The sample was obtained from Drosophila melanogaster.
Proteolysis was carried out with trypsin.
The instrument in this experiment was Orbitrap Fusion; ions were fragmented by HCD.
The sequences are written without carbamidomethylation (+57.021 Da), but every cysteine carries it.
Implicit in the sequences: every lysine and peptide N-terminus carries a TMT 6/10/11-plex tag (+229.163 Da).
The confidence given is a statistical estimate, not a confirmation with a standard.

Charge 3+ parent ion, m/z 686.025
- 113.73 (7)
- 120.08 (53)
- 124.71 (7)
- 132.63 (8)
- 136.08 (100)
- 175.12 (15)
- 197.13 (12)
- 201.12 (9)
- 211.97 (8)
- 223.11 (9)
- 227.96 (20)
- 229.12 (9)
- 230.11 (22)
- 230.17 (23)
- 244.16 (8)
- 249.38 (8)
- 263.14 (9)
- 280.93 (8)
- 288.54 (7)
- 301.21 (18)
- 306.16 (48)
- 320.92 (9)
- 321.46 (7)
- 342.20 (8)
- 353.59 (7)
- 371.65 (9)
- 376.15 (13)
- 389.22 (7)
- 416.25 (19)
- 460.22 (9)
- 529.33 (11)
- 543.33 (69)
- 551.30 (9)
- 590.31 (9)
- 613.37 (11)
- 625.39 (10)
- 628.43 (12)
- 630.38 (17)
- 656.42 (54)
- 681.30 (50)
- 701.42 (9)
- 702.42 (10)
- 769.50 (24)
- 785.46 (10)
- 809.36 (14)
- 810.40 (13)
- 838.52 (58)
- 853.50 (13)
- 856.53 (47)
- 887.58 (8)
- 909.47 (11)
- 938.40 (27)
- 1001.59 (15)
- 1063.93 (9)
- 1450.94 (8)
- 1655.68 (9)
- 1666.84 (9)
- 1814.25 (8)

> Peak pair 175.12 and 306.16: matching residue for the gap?
The gap amounts to 131.04; the matching residue is methionine (M) at residue mass 131.04.

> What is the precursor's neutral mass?
It comes to 2055.053 Da, via (m/z − 1.00728) × 3.

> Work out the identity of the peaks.
175.12 → y1 +R
306.16 → y2 +M
681.30 → y5 +PYD
809.36 → y6 +Q
938.40 → y7 +E
301.21 → b1 +A
543.33 → b3 +LE
656.42 → b4 +L
769.50 → b5 +L
856.53 → b6 +S
838.52 → b6-H2O
1001.59 → b7-H2O
628.43 → a4
201.12 → LS internal
229.12 → VE internal
263.14 → YV internal
376.15 → PYD internal
136.08 → immonium Y
230.17 → intact tag

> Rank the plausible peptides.
ALELLSYVEQPYDMR
Assignment confidence: 99%

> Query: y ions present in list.
y1, y2, y5, y6 and y7.